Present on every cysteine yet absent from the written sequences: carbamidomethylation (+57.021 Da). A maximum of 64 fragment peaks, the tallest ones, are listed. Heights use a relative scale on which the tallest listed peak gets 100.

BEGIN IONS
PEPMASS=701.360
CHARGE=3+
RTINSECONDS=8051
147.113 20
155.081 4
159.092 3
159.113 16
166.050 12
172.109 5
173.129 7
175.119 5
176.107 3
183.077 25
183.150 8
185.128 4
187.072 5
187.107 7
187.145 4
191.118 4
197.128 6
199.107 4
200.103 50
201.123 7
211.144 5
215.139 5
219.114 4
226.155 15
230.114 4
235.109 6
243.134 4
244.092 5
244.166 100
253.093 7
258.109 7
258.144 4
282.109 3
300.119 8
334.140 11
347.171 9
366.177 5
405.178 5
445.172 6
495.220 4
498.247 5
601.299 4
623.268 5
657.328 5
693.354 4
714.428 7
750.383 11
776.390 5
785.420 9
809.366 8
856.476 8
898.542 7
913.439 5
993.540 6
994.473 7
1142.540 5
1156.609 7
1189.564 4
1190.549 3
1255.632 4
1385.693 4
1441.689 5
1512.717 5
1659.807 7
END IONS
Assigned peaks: 244.166 [y2] | 200.103 [b2] | 183.077 [b2-NH3] | 147.113 [y1] | 226.155 [y2-H2O] | 334.140 [FAD internal] | 347.171 [b3] | 785.420 [y14++] | 856.476 [y8] | 258.109 [ADA internal] | 1156.609 [y10] | 197.128 [LT-H2O internal] | 993.540 [y9] | 215.139 [LT internal] | 172.109 [a2] | 405.178 [FADA internal] | 187.072 [AD internal] | 219.114 [FA internal] | 243.134 [IE internal] | 191.118 [FA-CO internal] | 185.128 [AL internal] | 693.354 [y12++] | 187.145 [LT-CO internal] | 1385.693 [y12] | 230.114 [TQ internal]
ID: AQFADALTQYHAAIELDPK
Confidence: 0.99
Calculated monoisotopic mass: 2101.0480 Da; Cleavages seen: 9 of 18; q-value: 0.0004; Precursor neutral mass: 2101.058 Da; Order not shown by the fragments: A1-Q2, A4-D5, A6-L7, T8-Q9, A12-D17

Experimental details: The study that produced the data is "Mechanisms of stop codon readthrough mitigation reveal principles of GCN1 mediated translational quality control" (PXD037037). Organisms in this study: Caenorhabditis elegans and Homo sapiens. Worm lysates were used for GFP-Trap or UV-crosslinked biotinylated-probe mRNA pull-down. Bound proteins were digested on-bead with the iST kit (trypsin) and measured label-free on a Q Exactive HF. The sample was digested using trypsin. Mass spectrometer Q Exactive HF, fragmentation HCD.